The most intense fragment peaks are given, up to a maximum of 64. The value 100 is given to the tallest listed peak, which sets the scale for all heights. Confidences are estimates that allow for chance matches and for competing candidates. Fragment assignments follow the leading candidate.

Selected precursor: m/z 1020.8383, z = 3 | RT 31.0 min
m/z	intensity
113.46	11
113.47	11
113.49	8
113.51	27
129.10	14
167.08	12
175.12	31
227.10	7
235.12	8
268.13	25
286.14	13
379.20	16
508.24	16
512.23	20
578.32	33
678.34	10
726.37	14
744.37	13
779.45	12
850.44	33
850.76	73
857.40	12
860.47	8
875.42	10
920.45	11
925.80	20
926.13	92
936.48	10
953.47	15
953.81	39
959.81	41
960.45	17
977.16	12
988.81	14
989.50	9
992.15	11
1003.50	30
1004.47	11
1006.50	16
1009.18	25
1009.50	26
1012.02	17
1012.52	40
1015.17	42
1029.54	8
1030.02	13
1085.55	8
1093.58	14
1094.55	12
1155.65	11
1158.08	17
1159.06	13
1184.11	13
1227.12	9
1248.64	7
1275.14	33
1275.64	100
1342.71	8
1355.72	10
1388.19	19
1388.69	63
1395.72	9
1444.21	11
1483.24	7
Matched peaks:
1015.17: precursor-17^3
1275.14: y_21^2
175.12: y_1
1003.50: y_8
268.13: b_3-18
925.80: y_23^3
512.23: b_5
1388.19: y_23^2
1158.08: y_19^2
1093.58: y_18^2
286.14: b_3
857.40: b_8-18
167.08: b_2-18
875.42: y_7
936.48: y_16^2
1029.54: y_17^2
Potential peptides: {"PSTPEPHEQWYVLHVLSGQENSVRDR": "90%"}
Modifications: none; Theoretical neutral mass: 3059.4849 Da; Share of listed intensity explained: 24%; Bond coverage: 9 of 25; Organism: Akkermansia muciniphila; Order taken from the database: P1-T3, P4-E5, P6-H7, Y11-G18, E20-D25

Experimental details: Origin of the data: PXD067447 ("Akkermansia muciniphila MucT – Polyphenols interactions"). The material is from Akkermansia muciniphila ATCC BAA-835. Recorded for this sample: strain: MucT (ATCC BAA-835); material: cells; medium: basal medium; treatment: vehicle control; time: 21 h. Protein cleavage by trypsin. The peptide ions were fragmented by HCD; the mass spectrometer was Orbitrap Exploris 480.